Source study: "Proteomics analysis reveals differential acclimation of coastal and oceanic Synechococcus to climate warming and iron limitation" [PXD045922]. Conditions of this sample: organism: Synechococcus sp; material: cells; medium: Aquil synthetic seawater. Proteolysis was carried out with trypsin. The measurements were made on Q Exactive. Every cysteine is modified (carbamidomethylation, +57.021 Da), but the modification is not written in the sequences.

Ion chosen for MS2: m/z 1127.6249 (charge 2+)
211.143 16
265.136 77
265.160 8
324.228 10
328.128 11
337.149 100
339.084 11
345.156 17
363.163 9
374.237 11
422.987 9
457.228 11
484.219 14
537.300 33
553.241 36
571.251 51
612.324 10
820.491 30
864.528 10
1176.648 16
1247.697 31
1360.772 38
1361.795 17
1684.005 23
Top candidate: [Gln->pyro-Glu]-QPQFSPLILAEQVAIVYAGVK [0.90]
Elemental formula: C107H168N24O29; Mass error: -2.5 ppm; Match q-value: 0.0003; Measured neutral mass: 2253.235 Da; Residues whose order the peaks leave open: Q1-Q3, P6-I8, E11-V13, A14-V16, A18-K21
Annotated peaks:
- 211.143: int(PL)
- 324.228: int(PLI)
- 337.149: b3
- 345.156: int(QFS-H2O)
- 363.163: int(QFS)
- 374.237: y4
- 484.219: b4
- 537.300: y5
- 553.241: b5-H2O
- 571.251: b5
- 820.491: y8
- 1176.648: y11
- 1247.697: y12
- 1360.772: y13
- 1684.005: y16